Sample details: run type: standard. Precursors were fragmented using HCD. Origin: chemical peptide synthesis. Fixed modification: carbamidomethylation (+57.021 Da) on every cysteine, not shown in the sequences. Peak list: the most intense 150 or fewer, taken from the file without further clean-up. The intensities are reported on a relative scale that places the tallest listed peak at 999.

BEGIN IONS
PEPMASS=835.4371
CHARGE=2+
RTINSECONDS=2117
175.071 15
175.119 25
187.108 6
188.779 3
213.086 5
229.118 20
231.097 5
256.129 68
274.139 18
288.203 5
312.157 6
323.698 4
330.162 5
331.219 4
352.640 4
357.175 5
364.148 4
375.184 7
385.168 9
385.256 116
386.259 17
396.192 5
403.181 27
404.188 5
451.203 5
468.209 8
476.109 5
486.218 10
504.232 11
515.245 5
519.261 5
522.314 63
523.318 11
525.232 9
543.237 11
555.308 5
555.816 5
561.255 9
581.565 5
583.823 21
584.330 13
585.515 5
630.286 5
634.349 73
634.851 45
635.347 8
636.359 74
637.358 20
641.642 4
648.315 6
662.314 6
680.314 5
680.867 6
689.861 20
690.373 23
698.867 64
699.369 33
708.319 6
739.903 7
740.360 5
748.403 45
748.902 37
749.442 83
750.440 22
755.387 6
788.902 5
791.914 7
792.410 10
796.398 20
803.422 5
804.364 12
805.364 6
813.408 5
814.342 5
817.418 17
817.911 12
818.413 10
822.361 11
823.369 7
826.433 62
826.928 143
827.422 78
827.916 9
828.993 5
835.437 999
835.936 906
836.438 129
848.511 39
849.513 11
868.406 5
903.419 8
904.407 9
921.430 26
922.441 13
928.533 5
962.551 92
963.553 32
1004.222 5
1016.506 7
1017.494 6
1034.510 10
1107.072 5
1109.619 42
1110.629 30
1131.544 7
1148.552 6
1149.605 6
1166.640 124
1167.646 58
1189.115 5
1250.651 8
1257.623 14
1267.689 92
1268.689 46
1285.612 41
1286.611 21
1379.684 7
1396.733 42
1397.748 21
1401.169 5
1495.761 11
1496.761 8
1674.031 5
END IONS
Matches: {"SSVETGFNVINHPIR": "99%"}
PTMs: none | Molecular formula: C73H116N22O23 | Matched intensity: 93% | Residues the ladder does not order: none
Peaks accounted for:
- b2, 175.071
- y1, 175.119
- int(SV), 187.108
- int(ET-H2O), 213.086
- int(VE), 229.118
- int(ET), 231.097
- b3-H2O, 256.129
- b3, 274.139
- y2, 288.203
- a4, 375.184
- b4-H2O, 385.168
- y3, 385.256
- y3 isotope, 386.259
- b4, 403.181
- b4 isotope, 404.188
- b5-H2O, 486.218
- b5, 504.232
- y4, 522.314
- y4 isotope, 523.318
- b6-H2O, 543.237
- y9²⁺, 555.308
- b6, 561.255
- y10²⁺, 583.823
- y10²⁺ isotope, 584.330
- y11²⁺, 634.349
- y11²⁺ isotope, 634.851
- y5, 636.359
- y5 isotope, 637.358
- y12-H2O²⁺, 689.861
- y12²⁺, 698.867
- y12²⁺ isotope, 699.369
- b7, 708.319
- y13²⁺, 748.403
- y13²⁺ isotope, 748.902
- y6, 749.442
- y6 isotope, 750.440
- y14²⁺, 791.914
- y14²⁺ isotope, 792.410
- b8, 822.361
- b8 isotope, 823.369
- prec-H2O²⁺, 826.433
- prec-NH3²⁺, 826.928
- prec-NH3²⁺ isotope, 827.422
- prec²⁺, 835.437
- prec²⁺ isotope, 835.936
- prec²⁺ 2nd isotope, 836.438
- y7, 848.511
- y7 isotope, 849.513
- b9-H2O, 903.419
- b9-NH3, 904.407
- b9, 921.430
- b9 isotope, 922.441
- y8, 962.551
- y8 isotope, 963.553
- b10-H2O, 1016.506
- b10-NH3, 1017.494
- b10, 1034.510
- y9, 1109.619
- y9 isotope, 1110.629
- b11, 1148.552
- y10-NH3, 1149.605
- y10, 1166.640
- y10 isotope, 1167.646
- y11-NH3, 1250.651
- a12, 1257.623
- y11, 1267.689
- y11 isotope, 1268.689
- b12, 1285.612
- b12 isotope, 1286.611
- y12, 1396.733
- y12 isotope, 1397.748
- b14, 1495.761
- b14 isotope, 1496.761